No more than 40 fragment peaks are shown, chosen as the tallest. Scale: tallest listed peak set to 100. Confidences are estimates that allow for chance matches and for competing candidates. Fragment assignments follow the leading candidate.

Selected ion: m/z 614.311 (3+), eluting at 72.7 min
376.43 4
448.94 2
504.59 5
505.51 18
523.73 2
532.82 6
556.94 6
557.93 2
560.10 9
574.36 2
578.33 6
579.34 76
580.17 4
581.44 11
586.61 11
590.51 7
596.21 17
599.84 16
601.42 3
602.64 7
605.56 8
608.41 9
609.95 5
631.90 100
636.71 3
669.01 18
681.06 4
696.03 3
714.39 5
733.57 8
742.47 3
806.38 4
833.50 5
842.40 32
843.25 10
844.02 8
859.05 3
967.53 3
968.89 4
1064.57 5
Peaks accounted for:
m/z 376.43: y1+
m/z 505.51: y2+
m/z 532.82: y7++
m/z 579.34: b3+
m/z 580.17: b3+ M+1
m/z 581.44: y8++
m/z 608.41: parent-H2O+++
m/z 631.90: y9++
m/z 669.01: b10++
m/z 733.57: b11++
m/z 967.53: y6+
m/z 1064.57: y7+
Sequences that fit: {"(+229.16)-SFDTPPPPMDEK(+229.16) with a sodium ion in place of a proton (+21.982 Da) (unlocalised)": "probable"}
Measured neutral mass: 1839.911 Da

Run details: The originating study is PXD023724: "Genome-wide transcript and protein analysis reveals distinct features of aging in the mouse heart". Origin (species): Mus musculus. Experimental condition: strain: Diversity Outbred; material: heart; mixed in run: 10 mice of ages 6, 12 and 18 months, both sexes. Enzyme used for proteolysis: trypsin. Instrument: Orbitrap Fusion (fragmentation by CID). Fragment masses are of low resolution, good to about 0.5 m/z.